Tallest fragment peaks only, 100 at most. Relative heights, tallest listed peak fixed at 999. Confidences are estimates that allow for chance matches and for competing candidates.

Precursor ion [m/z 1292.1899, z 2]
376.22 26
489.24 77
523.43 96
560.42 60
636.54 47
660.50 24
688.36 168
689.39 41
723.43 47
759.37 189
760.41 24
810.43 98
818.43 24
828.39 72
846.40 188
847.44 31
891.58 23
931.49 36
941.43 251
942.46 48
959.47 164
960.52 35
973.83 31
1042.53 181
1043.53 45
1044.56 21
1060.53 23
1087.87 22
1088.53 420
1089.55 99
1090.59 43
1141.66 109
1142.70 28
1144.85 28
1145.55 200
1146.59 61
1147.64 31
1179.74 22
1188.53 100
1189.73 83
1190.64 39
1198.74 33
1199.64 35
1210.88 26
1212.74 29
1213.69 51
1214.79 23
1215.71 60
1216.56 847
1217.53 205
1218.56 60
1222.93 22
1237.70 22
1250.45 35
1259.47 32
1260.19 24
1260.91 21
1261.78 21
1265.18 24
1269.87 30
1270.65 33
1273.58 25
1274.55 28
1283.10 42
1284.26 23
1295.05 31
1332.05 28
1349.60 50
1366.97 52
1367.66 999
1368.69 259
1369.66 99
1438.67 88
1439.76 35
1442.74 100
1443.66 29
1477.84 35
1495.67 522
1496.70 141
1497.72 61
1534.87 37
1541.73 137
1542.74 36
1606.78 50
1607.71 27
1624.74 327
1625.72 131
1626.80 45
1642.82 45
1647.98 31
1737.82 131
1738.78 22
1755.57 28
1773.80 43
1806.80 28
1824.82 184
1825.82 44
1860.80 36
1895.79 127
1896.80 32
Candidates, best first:
1. (tmt)-MQAQASIEGAPEVTMSSLFK(tmt) (high)
PTMs: a TMT 6/10/11-plex tag on the N-terminus and a TMT 6/10/11-plex tag on K20 | Calculated mass: 2582.3490 Da | Share of listed intensity explained: 81% | Protein match: Mitochondrial adenyl nucleotide antiporter SLC25A25 (Slc25a25, A2ASZ8) | Organism: Mus musculus
Peaks accounted for: 376.22 -> y1, 523.43 -> y2, 723.43 -> y4, 810.43 -> y5, 1042.53 -> y7, 1141.66 -> y8, 1270.65 -> y9, 1367.66 -> y10, 1438.67 -> y11, 1495.67 -> y12, 1624.74 -> y13, 1737.82 -> y14, 1824.82 -> y15, 1895.79 -> y16, 489.24 -> b2, 688.36 -> b4, 759.37 -> b5, 846.40 -> b6, 959.47 -> b7, 1088.53 -> b8, 1145.55 -> b9, 1216.56 -> b10, 1442.74 -> b12, 1541.73 -> b13, 1642.82 -> b14, 1773.80 -> b15, 1860.80 -> b16, 1349.60 -> y10-H2O, 1606.78 -> y13-H2O, 828.39 -> b6-H2O, 1199.64 -> b10-NH3, 818.43 -> a6, 931.49 -> a7, 1060.53 -> a8, 1188.53 -> a10, 941.43 -> b7-H2O or y6, 1283.10 -> parent-H2O²⁺, 689.39 -> b4 iso1, 760.41 -> b5 iso1, 847.44 -> b6 iso1, 960.52 -> b7 iso1, 1043.53 -> y7 iso1, 1089.55 -> b8 iso1, 1142.70 -> y8 iso1, 1146.59 -> b9 iso1, 1217.53 -> b10 iso1, 1368.69 -> y10 iso1, 1439.76 -> y11 iso1, 1443.66 -> b12 iso1, 1496.70 -> y12 iso1, 1542.74 -> b13 iso1, 1738.78 -> y14 iso1, 1825.82 -> y15 iso1, 1896.80 -> y16 iso1

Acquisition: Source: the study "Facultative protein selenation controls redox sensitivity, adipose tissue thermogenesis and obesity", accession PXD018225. Organism: Mus musculus. Enzyme used for proteolysis: trypsin. MS2 spectra: CID, acquired on LTQ Orbitrap Velos. Fragment m/z values are accurate only to about 0.5.